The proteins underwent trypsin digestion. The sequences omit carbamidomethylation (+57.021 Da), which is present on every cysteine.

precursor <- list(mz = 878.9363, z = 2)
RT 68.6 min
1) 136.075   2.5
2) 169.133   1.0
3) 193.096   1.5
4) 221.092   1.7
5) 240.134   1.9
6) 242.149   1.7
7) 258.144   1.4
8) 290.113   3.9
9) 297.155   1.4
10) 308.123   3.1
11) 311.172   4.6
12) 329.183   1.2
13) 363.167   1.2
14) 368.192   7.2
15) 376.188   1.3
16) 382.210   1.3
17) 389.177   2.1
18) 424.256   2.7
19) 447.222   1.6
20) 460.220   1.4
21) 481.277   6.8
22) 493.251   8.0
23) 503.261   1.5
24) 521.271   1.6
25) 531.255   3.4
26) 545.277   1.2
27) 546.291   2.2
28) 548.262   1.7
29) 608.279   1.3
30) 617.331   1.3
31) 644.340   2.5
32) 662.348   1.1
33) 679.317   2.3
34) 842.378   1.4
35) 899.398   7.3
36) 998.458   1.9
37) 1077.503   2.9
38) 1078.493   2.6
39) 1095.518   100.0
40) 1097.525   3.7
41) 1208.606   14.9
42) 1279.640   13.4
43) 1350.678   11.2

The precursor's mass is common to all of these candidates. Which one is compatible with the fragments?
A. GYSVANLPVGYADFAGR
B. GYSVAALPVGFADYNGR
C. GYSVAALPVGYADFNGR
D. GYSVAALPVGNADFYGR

C, that is, GYSVAALPVGYADFNGR. For the b and y ions, the match counts are 4 for A, 11 for B, 14 for C and 11 for D.

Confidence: 99%
Annotation:
mz,ion
136.075,immonium Y
193.096,a(2)
221.092,b(2)
240.134,int(SVA-H2O)
242.149,int(VAA)
258.144,int(SVA)
290.113,b(3)-H2O
308.123,b(3)
329.183,int(SVAA)
389.177,b(4)-H2O
460.220,b(5)-H2O
493.251,y(4)
531.255,b(6)-H2O
548.262,y(10)^2
608.279,y(5)
644.340,b(7)-H2O
662.348,b(7)
679.317,y(6)
842.378,y(7)
899.398,y(8)
998.458,y(9)
1077.503,y(10)-H2O
1078.493,y(10)-NH3
1095.518,y(10)
1208.606,y(11)
1279.640,y(12)
1350.678,y(13)